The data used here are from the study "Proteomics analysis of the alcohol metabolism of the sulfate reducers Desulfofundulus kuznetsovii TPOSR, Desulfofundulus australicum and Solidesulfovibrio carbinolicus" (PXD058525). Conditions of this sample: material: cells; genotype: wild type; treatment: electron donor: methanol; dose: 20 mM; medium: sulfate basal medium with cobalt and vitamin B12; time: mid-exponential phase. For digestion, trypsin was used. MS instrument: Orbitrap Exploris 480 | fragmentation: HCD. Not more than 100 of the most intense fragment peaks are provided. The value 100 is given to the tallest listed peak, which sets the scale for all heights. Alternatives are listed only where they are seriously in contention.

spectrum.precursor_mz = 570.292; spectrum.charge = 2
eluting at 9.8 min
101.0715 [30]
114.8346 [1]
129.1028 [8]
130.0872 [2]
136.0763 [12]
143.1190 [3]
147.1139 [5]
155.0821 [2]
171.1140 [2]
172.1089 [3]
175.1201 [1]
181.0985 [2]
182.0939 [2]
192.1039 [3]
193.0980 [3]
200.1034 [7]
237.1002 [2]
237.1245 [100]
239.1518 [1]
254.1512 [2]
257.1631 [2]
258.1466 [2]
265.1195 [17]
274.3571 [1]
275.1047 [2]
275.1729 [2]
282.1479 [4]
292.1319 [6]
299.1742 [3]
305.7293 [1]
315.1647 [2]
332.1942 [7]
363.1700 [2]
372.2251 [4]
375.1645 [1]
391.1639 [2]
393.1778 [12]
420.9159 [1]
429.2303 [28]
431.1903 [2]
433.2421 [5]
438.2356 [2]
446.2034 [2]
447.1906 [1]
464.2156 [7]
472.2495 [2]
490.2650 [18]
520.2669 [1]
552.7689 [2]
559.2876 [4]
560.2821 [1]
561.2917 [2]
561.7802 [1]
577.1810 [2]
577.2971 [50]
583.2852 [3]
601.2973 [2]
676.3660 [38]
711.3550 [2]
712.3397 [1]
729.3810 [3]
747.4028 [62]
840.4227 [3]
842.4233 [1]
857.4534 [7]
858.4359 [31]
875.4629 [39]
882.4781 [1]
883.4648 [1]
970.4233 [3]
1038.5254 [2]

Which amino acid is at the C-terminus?
Lysine (K).

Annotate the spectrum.
147.1139 y1 +K, 275.1729 y2 +Q, 332.1942 y3 +G, 433.2421 y4 +T, 490.2650 y5 +G, 577.2971 y6 +S, 676.3660 y7 +V, 747.4028 y8 +A, 875.4629 y9 +Q, 438.2356 y9^2+, 1038.5254 y10 +Y, 265.1195 b2 +TY, 393.1778 b3 +Q, 464.2156 b4 +A, 129.1028 y1-H2O, 130.0872 y1-NH3, 257.1631 y2-H2O, 258.1466 y2-NH3, 315.1647 y3-NH3, 472.2495 y5-H2O, 559.2876 y6-H2O, 857.4534 y9-H2O, 858.4359 y9-NH3, 429.2303 y9-H2O^2+, 375.1645 b3-H2O, 446.2034 b4-H2O, 447.1906 b4-NH3, 237.1245 a2, 561.2917 p-H2O^2+, 561.7802 p-NH3^2+, 143.1190 internal AV-CO, 171.1140 internal AV, 172.1089 internal QA-CO, 200.1034 internal QA, 292.1319 internal YQ, 299.1742 internal QAV, 363.1700 internal YQA, 101.0715 imm. Q, 136.0763 imm. Y

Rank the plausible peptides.
1. TYQAVSGTGQK - 99%

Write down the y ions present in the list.
y1, y2, y3, y4, y5, y6, y7, y8, y9 and y10.

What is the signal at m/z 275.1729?
m/z 275.1729, ion y2, the last 2 residues (QK), charge 1+.

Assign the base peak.
It is a2 at m/z 237.1245: the first 2 residues (TY), charge 1+, minus CO.

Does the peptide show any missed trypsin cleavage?
There are none.